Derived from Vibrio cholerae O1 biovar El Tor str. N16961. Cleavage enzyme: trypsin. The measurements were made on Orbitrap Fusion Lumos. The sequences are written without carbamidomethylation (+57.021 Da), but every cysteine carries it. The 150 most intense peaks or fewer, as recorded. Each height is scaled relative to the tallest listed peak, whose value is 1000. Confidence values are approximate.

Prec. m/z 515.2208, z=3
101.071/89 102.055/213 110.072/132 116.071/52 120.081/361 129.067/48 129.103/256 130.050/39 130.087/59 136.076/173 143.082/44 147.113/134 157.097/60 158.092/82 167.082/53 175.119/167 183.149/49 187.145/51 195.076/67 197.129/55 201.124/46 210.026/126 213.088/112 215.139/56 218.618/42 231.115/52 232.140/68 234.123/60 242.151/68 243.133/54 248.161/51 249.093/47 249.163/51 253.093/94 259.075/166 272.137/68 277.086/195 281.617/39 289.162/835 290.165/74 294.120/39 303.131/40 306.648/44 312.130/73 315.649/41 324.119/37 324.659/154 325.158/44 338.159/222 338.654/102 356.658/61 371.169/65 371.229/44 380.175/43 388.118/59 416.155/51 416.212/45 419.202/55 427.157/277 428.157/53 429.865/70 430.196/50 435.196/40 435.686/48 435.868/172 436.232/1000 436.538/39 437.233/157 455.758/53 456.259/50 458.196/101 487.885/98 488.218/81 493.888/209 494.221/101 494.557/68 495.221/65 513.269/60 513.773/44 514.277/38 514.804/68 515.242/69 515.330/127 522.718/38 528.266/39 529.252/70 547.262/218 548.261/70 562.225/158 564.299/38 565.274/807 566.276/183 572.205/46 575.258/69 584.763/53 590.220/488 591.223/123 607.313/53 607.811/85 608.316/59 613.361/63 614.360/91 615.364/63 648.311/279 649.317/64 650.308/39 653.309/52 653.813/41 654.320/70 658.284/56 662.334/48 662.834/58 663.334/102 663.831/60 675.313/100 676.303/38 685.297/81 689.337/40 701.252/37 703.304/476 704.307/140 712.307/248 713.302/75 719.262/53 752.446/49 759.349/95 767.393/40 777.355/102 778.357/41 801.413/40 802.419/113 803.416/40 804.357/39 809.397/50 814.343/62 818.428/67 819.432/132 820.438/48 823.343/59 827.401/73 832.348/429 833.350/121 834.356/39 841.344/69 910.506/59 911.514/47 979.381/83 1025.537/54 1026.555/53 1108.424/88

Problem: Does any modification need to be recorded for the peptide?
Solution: Yes - oxidation on M8.

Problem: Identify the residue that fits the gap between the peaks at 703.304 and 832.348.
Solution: Here the gap is 129.044, a match for glutamate (E) with its residue mass of 129.043.

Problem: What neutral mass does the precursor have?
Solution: By the relation M = (m/z − 1.00728) × 3, M is 1542.641 Da.

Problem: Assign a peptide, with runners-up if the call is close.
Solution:
- SSHDYLEM[Oxidation]EFGGR (confidence 0.99)

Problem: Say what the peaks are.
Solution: immonium E = 102.055, immonium H = 110.072, immonium F = 120.081, immonium Y = 136.076, y1-17 = 158.092, y1 = 175.119, LE-28 internal = 215.139, y4^2 = 218.618, y2 = 232.140, LE internal = 243.133, HD internal = 253.093, EM[Oxidation]-18 internal = 259.075, y3-17 = 272.137, EM[Oxidation] internal = 277.086, y3 = 289.162, y3 isotope = 290.165, b3-18 = 294.120, b3 = 312.130, y6-64^2 = 324.659, y6-64^2 isotope = 325.158, y6^2 = 356.658, HDY internal = 416.155, y4-17 = 419.202, b4 = 427.157, b4 isotope = 428.157, y4 = 436.232, y4 isotope = 437.233, precursor-64^3 = 493.888, precursor-64^3 isotope = 494.221, precursor-64^3 2nd isotope = 494.557, y5-18 = 547.262, y5-18 isotope = 548.261, a5 = 562.225, y5 = 565.274, y5 isotope = 566.276, b5-18 = 572.205, b5 = 590.220, b5 isotope = 591.223, y6-64 = 648.311, y6-64 isotope = 649.317, a6 = 675.313, y11^2 = 685.297, b6 = 703.304, b6 isotope = 704.307, y6 = 712.307, y7-64 = 777.355, y7-64 isotope = 778.357, a7 = 804.357, b7-18 = 814.343, y7-18 = 823.343, b7 = 832.348, b7 isotope = 833.350, b7 2nd isotope = 834.356, y7 = 841.344, b8 = 979.381, b9 = 1108.424